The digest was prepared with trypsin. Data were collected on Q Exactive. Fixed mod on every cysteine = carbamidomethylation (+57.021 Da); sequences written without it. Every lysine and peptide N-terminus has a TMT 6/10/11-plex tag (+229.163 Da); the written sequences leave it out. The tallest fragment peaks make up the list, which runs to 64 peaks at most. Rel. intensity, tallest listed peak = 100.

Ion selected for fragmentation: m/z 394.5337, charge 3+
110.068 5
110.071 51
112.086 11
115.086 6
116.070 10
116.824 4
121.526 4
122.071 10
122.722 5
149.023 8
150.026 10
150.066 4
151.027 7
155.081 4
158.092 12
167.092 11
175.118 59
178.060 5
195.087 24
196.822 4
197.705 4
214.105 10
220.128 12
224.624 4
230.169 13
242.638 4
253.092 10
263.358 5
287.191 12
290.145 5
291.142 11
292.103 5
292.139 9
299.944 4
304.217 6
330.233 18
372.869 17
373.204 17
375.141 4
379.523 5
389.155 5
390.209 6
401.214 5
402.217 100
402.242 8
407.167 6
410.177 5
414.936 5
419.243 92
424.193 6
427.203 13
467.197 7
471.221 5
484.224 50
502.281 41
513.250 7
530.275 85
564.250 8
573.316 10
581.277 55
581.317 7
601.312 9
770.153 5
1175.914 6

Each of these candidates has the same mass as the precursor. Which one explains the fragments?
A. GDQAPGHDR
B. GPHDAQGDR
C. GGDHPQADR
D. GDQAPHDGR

Answer: A, GDQAPGHDR. Matched b and y ions per candidate: 11 for A, 3 for B, 3 for C and 8 for D.

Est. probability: 0.99
Peak identities: Imm-H (110.07); Imm-R-NH3 (112.09); internal PG (155.08); y1-NH3 (158.09); internal GH-CO (167.09); y1 (175.12); internal GH (195.09); y3(2+) (214.11); whole tag (230.17); internal HD (253.09); b1 (287.19); y2 (290.15); y5(2+) (291.14); internal PGH (292.14); b2 (402.22); internal PGHD (407.17); y3-NH3 (410.18); y3 (427.20); y4-NH3 (467.20); y4 (484.22); a3 (502.28); b3-NH3 (513.25); b3 (530.28); y5-NH3 (564.25); a4 (573.32); y5 (581.28); b4 (601.31)